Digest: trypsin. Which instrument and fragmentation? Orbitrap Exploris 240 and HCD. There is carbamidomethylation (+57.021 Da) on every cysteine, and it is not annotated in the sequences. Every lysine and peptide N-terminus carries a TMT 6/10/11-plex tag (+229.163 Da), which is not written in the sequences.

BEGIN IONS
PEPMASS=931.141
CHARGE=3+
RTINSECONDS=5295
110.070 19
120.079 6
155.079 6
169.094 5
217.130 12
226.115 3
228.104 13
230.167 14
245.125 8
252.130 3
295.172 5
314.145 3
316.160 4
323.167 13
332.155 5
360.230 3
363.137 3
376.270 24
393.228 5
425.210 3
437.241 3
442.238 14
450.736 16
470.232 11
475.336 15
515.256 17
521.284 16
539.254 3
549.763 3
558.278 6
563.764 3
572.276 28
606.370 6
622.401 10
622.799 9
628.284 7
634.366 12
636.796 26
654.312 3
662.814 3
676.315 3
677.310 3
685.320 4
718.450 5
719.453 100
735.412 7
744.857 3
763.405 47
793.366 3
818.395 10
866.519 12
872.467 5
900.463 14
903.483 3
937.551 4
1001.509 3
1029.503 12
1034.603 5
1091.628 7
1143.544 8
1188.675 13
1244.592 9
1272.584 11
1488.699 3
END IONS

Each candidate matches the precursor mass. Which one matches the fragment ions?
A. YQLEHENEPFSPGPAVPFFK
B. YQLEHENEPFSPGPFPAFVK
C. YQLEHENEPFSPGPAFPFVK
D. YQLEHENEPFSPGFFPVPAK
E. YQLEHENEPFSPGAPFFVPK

The answer is C. Totals of matched b and y ions: 18 for A, 19 for B, 22 for C, 17 for D and 20 for E.

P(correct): 0.99
Peak annotations:
ion	m/z
y1	376.270
y2	475.336
y3	622.401
y4	719.453
y4++	360.230
y5	866.519
y6	937.551
y7	1034.603
y8	1091.628
y9	1188.675
b1	393.228
b2	521.284
b3	634.366
b4	763.405
b5	900.463
b5++	450.736
b6	1029.503
b6++	515.256
b7	1143.544
b7++	572.276
b8	1272.584
b8++	636.796
b9++	685.320
b7-NH3++	563.764
b8-NH3++	628.284
b9-H2O++	676.315
b11-H2O++	793.366
a3	606.370
a4	735.412
a5	872.467
a6	1001.509
a8	1244.592
int(PG)	155.079
int(PA)	169.094
int(PF-CO)	217.130
int(GPA)	226.115
int(PF)	245.125
int(PGP)	252.130
int(PFS-H2O)	314.145
int(PAF)	316.160
int(PGPA)	323.167
int(PFS)	332.155
int(PGPAF)	470.232
immonium H	110.070
immonium F	120.079
cleaved tag	230.167